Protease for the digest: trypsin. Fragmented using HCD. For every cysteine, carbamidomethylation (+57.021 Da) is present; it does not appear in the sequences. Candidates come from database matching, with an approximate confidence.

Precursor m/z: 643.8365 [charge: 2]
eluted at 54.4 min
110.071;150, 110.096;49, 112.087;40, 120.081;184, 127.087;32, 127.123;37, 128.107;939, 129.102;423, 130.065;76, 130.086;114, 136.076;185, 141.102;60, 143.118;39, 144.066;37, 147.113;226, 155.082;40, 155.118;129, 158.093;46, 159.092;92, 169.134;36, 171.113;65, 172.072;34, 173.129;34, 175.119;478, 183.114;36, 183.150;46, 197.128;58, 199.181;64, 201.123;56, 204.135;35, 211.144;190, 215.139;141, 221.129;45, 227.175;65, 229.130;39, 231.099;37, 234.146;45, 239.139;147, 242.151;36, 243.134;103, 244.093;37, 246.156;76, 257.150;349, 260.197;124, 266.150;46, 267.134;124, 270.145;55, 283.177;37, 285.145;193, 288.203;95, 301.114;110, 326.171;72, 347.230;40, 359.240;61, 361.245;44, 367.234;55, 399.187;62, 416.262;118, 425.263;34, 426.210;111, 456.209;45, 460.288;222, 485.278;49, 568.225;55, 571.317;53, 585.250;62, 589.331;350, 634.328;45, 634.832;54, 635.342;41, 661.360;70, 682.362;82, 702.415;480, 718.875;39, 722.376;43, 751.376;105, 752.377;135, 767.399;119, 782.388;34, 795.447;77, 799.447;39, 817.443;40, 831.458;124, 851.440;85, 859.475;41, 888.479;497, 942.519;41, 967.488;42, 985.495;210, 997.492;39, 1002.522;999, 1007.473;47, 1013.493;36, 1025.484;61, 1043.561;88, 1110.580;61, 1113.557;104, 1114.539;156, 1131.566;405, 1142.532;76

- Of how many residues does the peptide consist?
  11 residues.

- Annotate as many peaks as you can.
  1002.52  y9
128.11  a1
888.48  y8
702.42  y6
175.12  y1
1131.57  y10
589.33  y5
257.15  a2
460.29  y4
985.50  y9-NH3
285.15  b2
1114.54  y10-NH3
215.14  int TI
831.46  y7
267.13  b2-H2O
301.11  int ENG
1113.56  y10-H2O
243.13  int EI
246.16  y2
399.19  b3
585.25  b5
359.24  y3
197.13  int TI-H2O
568.23  b5-NH3
634.83  precursor-H2O(2+)
571.32  y5-H2O
158.09  y1-NH3
456.21  b4
112.09  imm. R-NH3
229.13  y2-NH3
231.10  int ET
244.09  int EN
172.07  int NG

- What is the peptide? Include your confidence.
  {"[Acetyl]-LENGEIETIAR": 0.99}

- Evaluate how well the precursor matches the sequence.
  Using the theoretical m/z of 643.8330, one obtains an error of +5.5 ppm.

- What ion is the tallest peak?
  m/z 1002.522 represents y9, namely the last 9 residues (NGEIETIAR), charge 1+.

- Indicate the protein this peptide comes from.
  Adipocyte plasma membrane-associated protein (APMAP, Q9HDC9), residues 124 to 134.

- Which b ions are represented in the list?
  b2, b3, b4 and b5.